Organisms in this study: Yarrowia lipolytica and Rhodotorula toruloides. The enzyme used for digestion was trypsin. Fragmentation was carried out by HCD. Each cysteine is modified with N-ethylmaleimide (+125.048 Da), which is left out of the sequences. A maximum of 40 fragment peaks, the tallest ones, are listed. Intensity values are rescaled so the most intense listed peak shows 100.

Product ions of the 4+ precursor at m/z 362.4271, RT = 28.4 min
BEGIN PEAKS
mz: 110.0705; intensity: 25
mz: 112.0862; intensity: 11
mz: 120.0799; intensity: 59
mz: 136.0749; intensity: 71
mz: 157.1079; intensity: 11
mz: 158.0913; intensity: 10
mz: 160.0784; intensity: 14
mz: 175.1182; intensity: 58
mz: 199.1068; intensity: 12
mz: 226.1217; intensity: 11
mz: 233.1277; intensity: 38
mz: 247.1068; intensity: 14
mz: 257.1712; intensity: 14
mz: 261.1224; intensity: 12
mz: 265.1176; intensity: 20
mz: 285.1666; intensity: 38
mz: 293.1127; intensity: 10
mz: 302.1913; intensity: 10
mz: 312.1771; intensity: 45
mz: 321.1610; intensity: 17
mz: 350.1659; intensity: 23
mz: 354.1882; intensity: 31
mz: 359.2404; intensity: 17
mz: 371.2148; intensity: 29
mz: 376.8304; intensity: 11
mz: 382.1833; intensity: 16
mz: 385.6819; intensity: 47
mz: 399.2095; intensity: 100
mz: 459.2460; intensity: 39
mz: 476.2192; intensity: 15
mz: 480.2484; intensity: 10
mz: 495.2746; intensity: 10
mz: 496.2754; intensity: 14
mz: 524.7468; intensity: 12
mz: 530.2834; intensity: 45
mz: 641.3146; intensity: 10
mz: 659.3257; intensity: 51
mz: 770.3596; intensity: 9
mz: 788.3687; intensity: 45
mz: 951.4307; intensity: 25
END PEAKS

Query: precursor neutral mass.
1445.679 Da = 4 × (m/z − 1.00728).

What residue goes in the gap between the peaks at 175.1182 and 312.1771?
A residue mass of 137.0589, that of histidine (H), matches the observed gap of 137.0589.

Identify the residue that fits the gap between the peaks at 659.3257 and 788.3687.
Gap 129.0430: glutamate (E), residue mass 129.0426.

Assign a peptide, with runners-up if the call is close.
RQNPYEEAFHR
Assignment confidence: 99%

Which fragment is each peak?
y1+ at 175.1182, y2+ at 312.1771, y3+ at 459.2460, y4+ at 530.2834, y7+ at 951.4307, y7++ at 476.2192, y8++ at 524.7468, y8+++ at 350.1659, b2+ at 285.1666, b3+ at 399.2095, b5+ at 659.3257, b6+ at 788.3687, y1-H2O+ at 157.1079, y1-NH3+ at 158.0913, b3-NH3+ at 382.1833, b5-H2O+ at 641.3146, b5-H2O++ at 321.1610, b6-H2O+ at 770.3596, b6-H2O++ at 385.6819, a2+ at 257.1712, a3+ at 371.2148, PY-CO internal at 233.1277, PY internal at 261.1224, YE-CO internal at 265.1176, YE internal at 293.1127, immonium H at 110.0705, immonium R-NH3 at 112.0862, immonium F at 120.0799, immonium Y at 136.0749